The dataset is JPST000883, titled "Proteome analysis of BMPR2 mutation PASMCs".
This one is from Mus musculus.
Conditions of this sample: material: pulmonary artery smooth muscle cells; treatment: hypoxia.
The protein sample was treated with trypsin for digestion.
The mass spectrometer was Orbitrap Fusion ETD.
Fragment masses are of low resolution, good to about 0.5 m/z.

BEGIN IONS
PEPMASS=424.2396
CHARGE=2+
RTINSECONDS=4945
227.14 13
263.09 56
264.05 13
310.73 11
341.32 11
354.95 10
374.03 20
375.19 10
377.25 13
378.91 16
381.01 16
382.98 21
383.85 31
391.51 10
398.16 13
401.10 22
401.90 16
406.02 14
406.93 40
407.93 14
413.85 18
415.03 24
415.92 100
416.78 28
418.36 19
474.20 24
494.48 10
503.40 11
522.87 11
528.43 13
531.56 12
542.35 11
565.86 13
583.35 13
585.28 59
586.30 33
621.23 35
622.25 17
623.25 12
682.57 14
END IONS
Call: LIFPNPF (probable)
Elemental formula: C44H62N8O9
Calculated mass: 846.4640 Da
Precursor error: +0.8 ppm
Share of listed intensity explained: 26%
Bond coverage: 4 of 6
Termini: one end was not made by the enzyme
Stretches of unproven order: P6-F7
Assignments: {"b2": 227.14, "y2": 263.09, "y3": 377.25, "y4": 474.20, "b5": 585.28, "y5": 621.23, "y5 13C": 622.25}